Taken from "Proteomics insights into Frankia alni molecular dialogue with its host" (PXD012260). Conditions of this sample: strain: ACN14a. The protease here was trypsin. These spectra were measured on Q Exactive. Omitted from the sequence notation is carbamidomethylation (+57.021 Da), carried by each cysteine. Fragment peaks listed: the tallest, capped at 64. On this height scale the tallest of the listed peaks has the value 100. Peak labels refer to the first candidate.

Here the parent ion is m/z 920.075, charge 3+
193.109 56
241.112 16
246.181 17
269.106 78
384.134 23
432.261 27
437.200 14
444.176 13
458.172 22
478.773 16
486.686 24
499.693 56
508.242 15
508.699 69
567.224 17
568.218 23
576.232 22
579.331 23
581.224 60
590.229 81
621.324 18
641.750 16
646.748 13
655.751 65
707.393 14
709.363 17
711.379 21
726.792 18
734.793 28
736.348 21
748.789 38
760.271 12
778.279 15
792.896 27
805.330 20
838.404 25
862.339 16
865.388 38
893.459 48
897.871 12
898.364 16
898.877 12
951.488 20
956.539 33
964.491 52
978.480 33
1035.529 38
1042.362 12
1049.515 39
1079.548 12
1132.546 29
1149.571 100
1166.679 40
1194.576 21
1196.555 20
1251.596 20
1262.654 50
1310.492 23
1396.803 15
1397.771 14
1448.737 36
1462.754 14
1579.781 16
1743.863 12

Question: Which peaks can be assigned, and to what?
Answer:
1149.571	y_10
590.229	b_10 2+
269.106	b_2
508.699	b_9 2+
655.751	b_11 2+
581.224	b_10-H2O 2+
499.693	b_9-H2O 2+
964.491	y_8
1262.654	y_11
893.459	y_7
748.789	b_12 2+
1035.529	y_9
1448.737	y_12
1132.546	y_10-NH3
432.261	y_3
384.134	b_3
1310.492	b_11
579.331	y_4
458.172	b_8 2+
805.330	b_13 2+
246.181	y_2
241.112	a_2
1579.781	y_13
778.279	b_7
707.393	y_5
646.748	b_11-H2O 2+
897.871	b_15 2+
760.271	b_7-H2O

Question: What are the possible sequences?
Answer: HMN(+0.98)GYSSHTYMWINAAGEQFWVK (confidence 0.98)

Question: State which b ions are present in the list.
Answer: b2, b3, b7, b8, b9, b10, b11, b12, b13 and b15.

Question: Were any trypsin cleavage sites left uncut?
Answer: None.

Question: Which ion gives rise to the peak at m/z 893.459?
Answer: The peak at m/z 893.459 is the ion y_7, which here means the last 7 residues (GEQFWVK), charge 1+.